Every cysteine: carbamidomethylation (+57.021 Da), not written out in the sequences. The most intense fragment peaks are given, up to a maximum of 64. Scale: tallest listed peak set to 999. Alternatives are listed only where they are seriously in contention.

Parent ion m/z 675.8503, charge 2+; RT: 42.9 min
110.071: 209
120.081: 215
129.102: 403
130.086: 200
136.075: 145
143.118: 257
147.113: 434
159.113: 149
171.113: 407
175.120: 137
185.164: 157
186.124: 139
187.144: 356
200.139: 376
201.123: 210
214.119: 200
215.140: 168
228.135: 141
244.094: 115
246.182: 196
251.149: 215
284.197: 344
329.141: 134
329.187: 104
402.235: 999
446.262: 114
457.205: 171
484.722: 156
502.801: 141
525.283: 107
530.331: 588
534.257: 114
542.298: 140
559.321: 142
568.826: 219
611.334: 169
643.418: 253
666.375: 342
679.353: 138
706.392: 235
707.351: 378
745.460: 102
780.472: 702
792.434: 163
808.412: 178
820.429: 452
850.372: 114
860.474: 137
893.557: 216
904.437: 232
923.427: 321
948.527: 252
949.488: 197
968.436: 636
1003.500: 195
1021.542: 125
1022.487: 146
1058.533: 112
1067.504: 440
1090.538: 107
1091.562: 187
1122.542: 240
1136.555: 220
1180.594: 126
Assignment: VAIVCM[+15.9949]MGNIVK (uncertain, 60%); or VAIVCMM[+15.9949]GNIVK (outside chance, 35%)
The peaks do not settle the modification site.
Measured neutral mass: 1349.686 Da
Matched peaks (first sequence):
110.071: 209 ?
120.081: 215 ?
129.102: 403 y1-H2O+
130.086: 200 y1-NH3+
136.075: 145 ?
143.118: 257 a2+
147.113: 434 y1+
159.113: 149 ?
171.113: 407 b2+
175.120: 137 ?
185.164: 157 ?
186.124: 139 ?
187.144: 356 ?
200.139: 376 ?
201.123: 210 ?
214.119: 200 ?
215.140: 168 ?
228.135: 141 ?
244.094: 115 ?
246.182: 196 y2+
251.149: 215 ?
284.197: 344 b3+
329.141: 134 ?
329.187: 104 ?
402.235: 999 ?
446.262: 114 ?
457.205: 171 ?
484.722: 156 y8++
502.801: 141 ?
525.283: 107 b5-H2O+
530.331: 588 y5+
534.257: 114 y9++
542.298: 140 ?
559.321: 142 ?
568.826: 219 ?
611.334: 169 ?
643.418: 253 ?
666.375: 342 ?
679.353: 138 ?
706.392: 235 ?
707.351: 378 ?
745.460: 102 ?
780.472: 702 ?
792.434: 163 ?
808.412: 178 y7+
820.429: 452 ?
850.372: 114 ?
860.474: 137 ?
893.557: 216 ?
904.437: 232 y8-CH4SO+
923.427: 321 ?
948.527: 252 ?
949.488: 197 ?
968.436: 636 y8+
1003.500: 195 y9-CH4SO+
1021.542: 125 ?
1022.487: 146 ?
1058.533: 112 ?
1067.504: 440 y9+
1090.538: 107 ?
1091.562: 187 ?
1122.542: 240 ?
1136.555: 220 ?
1180.594: 126 y10+

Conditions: The sample was sourced from Scophthalmus maximus. Proteins were proteolysed with trypsin. Instrument: Q Exactive HF, HCD.